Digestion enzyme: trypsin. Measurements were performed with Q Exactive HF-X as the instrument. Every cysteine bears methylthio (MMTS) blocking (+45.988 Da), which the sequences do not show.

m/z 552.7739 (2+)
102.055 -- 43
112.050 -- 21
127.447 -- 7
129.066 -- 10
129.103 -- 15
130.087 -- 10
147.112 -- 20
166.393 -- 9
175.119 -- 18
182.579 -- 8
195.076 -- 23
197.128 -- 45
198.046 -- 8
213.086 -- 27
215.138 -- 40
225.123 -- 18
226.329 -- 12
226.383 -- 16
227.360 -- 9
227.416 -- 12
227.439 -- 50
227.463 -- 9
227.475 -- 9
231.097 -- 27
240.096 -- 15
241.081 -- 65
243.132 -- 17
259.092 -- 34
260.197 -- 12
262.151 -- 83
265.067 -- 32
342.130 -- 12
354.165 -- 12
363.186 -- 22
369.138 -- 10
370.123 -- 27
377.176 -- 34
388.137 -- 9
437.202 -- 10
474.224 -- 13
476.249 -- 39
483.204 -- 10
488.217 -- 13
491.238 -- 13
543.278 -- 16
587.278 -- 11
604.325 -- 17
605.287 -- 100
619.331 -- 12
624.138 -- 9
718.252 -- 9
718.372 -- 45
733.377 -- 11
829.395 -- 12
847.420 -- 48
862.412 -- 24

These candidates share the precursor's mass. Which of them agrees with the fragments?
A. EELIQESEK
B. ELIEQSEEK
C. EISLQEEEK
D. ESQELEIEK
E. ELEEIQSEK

ELEEIQSEK (E).

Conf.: 99%
Peak annotations:
147.112 → y1+
363.186 → y3+
491.238 → y4+
604.325 → y5+
733.377 → y6+
862.412 → y7+
243.132 → b2+
829.395 → b7+
129.103 → y1-H2O+
130.087 → y1-NH3+
474.224 → y4-NH3+
225.123 → b2-H2O+
354.165 → b3-H2O+
483.204 → b4-H2O+
102.055 → a1+
215.138 → a2+